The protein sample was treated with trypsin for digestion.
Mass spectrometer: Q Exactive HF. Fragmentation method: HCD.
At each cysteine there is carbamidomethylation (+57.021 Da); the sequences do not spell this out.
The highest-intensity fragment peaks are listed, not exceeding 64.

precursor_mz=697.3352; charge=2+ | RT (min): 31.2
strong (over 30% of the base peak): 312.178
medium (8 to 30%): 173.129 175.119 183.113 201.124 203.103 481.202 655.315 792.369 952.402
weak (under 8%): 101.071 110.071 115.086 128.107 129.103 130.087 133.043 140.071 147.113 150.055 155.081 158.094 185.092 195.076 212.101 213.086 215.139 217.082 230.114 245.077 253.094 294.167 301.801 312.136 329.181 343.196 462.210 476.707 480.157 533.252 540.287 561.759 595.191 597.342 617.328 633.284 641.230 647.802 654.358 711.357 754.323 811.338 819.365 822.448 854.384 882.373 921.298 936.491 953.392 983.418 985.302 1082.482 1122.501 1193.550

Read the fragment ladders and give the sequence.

The precursor is at m/z 697.3352, its charge is 2+, and its neutral mass is 1392.656 Da.

From a start of water plus a proton (19.018), the y ions read from the C-terminal end:
y1 175.119: +156.101 = R
y2 312.178: +137.059 = H
y4 540.287: +228.109 = a gap consistent with D + L/I, or E + V, or M + P
y5 655.315: +115.028 = D
y6 792.369: +137.054 = H
y7 952.402: +160.033 = C(+57.02)
y9 1122.501: +170.099 = a gap consistent with A + V, or G + L/I
y10 1193.550: +71.049 = A
From the final y ion to the whole peptide (MH+): 200.11 = a gap consistent with L/I + S, or T + V

b ladder, read from the N-terminal end, beginning with a proton (1.007):
b2 201.124: +200.117 = a gap consistent with L/I + S, or T + V
b(n) 329.181: +128.057 = a gap consistent with Q, or A + G
b(n) 854.384: +525.203 = a gap, not read here
b(n) 1082.482: +228.098 = a gap consistent with D + L/I, or E + V, or M + P, or N + N
Gap from the last b ion to MH+ - H2O: 293.17 = a gap consistent with H + R

Given the precursor mass, the b ion at 329.181 and the y ion at 1122.501 break bonds that are 57.01 apart: G
Given the precursor mass, the b ion at 329.181 and the y ion at 952.402 break bonds that are 113.09 apart: L/I

That gives <200.117>AGLCHD<228.098>HR; these steps do not settle the rest. L = Leu or Ile.

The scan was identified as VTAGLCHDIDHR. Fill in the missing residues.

The gap of 200.117 is VT, calculated 200.116.
The gap of 228.098 is ID, calculated 228.111.
Peptide mass: 1392.657 Da (calculated).

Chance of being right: 0.99
Peak assignments:
* 175.12 = y1
* 312.18 = y2
* 540.29 = y4
* 655.32 = y5
* 792.37 = y6
* 952.40 = y7
* 476.71 = y7^2
* 533.25 = y8^2
* 1122.50 = y9
* 561.76 = y9^2
* 1193.55 = y10
* 647.80 = y11^2
* 201.12 = b2
* 329.18 = b4
* 854.38 = b8
* 1082.48 = b10
* 158.09 = y1-17
* 294.17 = y2-18
* 183.11 = b2-18
* 173.13 = a2
* 212.10 = internal TAG-18
* 230.11 = internal TAG
* 253.09 = internal HD
* 343.20 = internal TAGL
* 481.20 = internal HDID
* 110.07 = Imm-H
* 133.04 = Imm-C(cam)